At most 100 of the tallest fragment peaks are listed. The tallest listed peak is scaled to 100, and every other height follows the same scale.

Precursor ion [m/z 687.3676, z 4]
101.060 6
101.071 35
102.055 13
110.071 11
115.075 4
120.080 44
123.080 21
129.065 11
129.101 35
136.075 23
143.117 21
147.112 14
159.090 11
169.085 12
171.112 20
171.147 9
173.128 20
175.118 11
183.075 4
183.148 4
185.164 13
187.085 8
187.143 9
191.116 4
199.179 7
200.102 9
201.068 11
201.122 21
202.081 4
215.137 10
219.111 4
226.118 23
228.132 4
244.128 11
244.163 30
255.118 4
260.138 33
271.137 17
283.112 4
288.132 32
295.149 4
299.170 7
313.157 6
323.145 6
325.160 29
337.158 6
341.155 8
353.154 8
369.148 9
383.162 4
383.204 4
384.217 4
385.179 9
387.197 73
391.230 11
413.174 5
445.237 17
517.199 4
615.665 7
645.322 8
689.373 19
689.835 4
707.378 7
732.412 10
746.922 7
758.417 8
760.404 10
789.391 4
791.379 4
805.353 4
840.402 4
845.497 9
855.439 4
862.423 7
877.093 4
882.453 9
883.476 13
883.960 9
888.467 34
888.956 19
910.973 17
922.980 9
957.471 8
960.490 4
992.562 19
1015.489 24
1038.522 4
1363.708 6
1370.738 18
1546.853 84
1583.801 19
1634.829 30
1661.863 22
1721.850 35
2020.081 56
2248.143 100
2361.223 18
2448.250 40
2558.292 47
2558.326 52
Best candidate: not identified
Precursor neutral mass: 2745.441 Da

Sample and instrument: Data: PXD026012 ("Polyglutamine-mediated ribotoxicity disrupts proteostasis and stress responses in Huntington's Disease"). Organisms in this study: Homo sapiens and Mus musculus. Sample conditions: method: HCD, Orbitrap MS/MS peak list (MaxQuant). The proteins underwent trypsin digestion. Where isotope peaks gave a fragment's charge, it was converted to its singly charged m/z.